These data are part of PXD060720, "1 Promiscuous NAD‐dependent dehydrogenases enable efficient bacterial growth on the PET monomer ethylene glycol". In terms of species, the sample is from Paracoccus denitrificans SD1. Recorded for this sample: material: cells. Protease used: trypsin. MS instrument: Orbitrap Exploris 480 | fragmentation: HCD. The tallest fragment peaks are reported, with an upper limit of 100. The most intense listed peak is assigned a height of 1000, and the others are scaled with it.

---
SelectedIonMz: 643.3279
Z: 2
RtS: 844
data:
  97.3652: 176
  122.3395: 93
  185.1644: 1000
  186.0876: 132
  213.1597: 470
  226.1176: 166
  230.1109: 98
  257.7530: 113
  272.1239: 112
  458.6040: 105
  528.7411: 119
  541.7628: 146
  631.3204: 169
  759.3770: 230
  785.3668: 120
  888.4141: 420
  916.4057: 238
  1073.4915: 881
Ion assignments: 631.3204: y6, 759.3770: y7, 888.4141: y8, 1073.4915: y10, 213.1597: b2, 528.7411: y10-17^2, 185.1644: a2, 186.0876: int GQ
Peptide call: VIGQEQQAAADR (prob. 0.90)
Modifications: none | Molecular formula: C52H88N18O20 | Backbone bonds with an ion: 4 of 11 | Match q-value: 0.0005 | Organism: Paracoccus denitrificans | Observed mass: 1284.641 Da | Order not shown by the fragments: V1-I2, G3-Q4, Q7-R12